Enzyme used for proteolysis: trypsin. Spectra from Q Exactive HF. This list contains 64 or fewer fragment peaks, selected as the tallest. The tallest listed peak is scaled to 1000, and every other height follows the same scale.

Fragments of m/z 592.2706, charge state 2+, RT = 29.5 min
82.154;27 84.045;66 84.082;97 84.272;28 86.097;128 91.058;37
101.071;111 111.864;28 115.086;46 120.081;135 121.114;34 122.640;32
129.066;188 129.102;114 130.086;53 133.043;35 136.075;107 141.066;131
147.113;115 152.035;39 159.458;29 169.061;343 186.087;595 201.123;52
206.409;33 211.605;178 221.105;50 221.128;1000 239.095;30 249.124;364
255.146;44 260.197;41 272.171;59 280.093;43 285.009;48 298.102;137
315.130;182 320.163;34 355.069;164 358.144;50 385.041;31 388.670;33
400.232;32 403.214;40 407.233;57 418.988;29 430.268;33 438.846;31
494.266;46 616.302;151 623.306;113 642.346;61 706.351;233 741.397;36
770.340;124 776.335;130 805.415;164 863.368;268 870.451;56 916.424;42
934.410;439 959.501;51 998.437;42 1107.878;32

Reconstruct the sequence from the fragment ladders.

The precursor's neutral mass is 1182.527 Da, given m/z 592.2706 and charge 2+.

y series read C-terminus first; origin at water plus a proton (19.018):
y1 147.113: +128.095 = K
y2 260.197: +113.084 = L/I
y3 407.233: +147.036 = M(+15.99)
y4 494.266: +87.033 = S
y5 623.306: +129.040 = E
y6 770.340: +147.034 = M(+15.99)
End of the y ladder to MH+: 413.19 = a gap (residues unknown)

For the b series, read from the N-terminus and start from a proton (1.007):
b2 186.087: +185.080 = possibly A + N, or G + Q (order not shown)
b3 315.130: +129.043 = E

The complement of y 770.340 lies 99.07 from b 315.130: V

Sequence with mass gaps: (185.080 Da)EVM[Oxidation]ESM[Oxidation]LK. Read L as L or I.

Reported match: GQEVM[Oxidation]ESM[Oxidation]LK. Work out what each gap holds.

Gap 185.080 -> GQ (185.080)
The peptide's calculated mass is 1182.526 Da.

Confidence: firm
Peak assignments: 147.113 y1; 260.197 y2; 407.233 y3; 494.266 y4; 623.306 y5; 770.340 y6; 186.087 b2; 315.130 b3; 129.102 y1-H2O; 130.086 y1-NH3; 430.268 y4-CH4SO; 706.351 y6-CH4SO; 805.415 y7-CH4SO; 169.061 b2-NH3; 298.102 b3-NH3; 84.045 Imm-E-H2O; 84.082 Imm-K-NH3; 86.097 Imm-L/I; 101.071 Imm-Q